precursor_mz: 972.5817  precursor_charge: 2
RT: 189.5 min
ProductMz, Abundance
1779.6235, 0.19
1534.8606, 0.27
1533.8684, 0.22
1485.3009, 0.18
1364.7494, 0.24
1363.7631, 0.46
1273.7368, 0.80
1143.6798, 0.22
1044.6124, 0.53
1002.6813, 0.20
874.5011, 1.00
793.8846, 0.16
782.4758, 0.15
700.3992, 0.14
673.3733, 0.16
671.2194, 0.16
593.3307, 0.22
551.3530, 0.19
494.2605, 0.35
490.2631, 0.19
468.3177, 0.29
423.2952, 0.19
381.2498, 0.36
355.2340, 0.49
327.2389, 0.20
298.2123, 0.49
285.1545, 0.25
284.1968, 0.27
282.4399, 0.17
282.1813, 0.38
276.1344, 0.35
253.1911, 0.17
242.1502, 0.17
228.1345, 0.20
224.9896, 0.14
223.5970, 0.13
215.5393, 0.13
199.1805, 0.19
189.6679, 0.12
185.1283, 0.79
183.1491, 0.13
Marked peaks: y8 (874.5011); b2 (185.1283); y10 (1044.6124); internal ALIG (355.2340); b3 (298.2123); y13 (1363.7631); internal PLA (282.1813); internal GLPL (381.2498); y4 (494.2605); b5 (468.3177); internal LIG (284.1968); y15 13C (1534.8606); y5 (593.3307); y11 (1143.6798); y15 (1533.8684); internal GLG (228.1345); y13-18^2+ (673.3733)
Putative IDs:
  IALIGLGYVGLPLAVEFAK, 0.99
Modified residues: none
Molecular formula: C95H154N20O23
Calculated monoisotopic mass: 1943.1496 Da
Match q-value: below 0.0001
Protein's organism: Chlorobaculum tepidum

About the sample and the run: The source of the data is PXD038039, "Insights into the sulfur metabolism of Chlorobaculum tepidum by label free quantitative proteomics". Sample origin: Chlorobaculum tepidum TLS. Experimental condition: material: whole cell lysate; time: 40 hours post incubation. Protease used: trypsin. Which fragmentation method? HCD.